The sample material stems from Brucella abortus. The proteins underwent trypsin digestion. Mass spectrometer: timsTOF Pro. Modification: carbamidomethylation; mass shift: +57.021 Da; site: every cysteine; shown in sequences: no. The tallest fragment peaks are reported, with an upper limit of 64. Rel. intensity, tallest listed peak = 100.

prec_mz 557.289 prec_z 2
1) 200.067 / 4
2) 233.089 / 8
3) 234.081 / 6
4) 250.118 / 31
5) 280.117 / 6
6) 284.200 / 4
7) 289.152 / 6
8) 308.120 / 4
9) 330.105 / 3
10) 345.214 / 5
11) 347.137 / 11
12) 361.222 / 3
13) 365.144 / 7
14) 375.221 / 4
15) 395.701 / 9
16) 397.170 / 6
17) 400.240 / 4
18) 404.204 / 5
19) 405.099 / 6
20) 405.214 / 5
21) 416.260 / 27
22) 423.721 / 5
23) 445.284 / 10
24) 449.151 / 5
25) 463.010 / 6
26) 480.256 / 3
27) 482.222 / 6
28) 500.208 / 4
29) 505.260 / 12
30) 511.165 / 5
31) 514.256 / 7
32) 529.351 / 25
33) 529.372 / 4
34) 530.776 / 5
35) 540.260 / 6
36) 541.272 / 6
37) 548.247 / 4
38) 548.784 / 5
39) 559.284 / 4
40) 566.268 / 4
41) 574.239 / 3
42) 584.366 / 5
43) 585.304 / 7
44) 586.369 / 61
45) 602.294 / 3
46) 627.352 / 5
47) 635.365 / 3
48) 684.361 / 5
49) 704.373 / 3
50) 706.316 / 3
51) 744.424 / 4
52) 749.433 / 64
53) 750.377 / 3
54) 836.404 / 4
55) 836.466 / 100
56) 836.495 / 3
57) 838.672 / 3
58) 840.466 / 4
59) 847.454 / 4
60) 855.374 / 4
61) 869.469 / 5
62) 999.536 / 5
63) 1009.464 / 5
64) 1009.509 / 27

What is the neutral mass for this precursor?
1112.563 Da. Working: subtract the proton mass 1.00728 from the m/z, then multiply by 2.

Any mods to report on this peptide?
No modification to report.

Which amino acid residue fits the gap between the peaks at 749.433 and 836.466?
Spacing 87.033 -> serine (S), residue mass 87.032.

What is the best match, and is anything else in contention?
NYSYGLALGR
Confidence in the match: 0.99

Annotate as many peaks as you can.
y4 = 416.260, y5 = 529.351, y6 = 586.369, y7 = 749.433, y7^2 = 375.221, y8 = 836.466, y9 = 999.536, b3 = 365.144, b3-H2O = 347.137, a2 = 250.118, p-NH3^2 = 548.784, internal YGLA = 405.214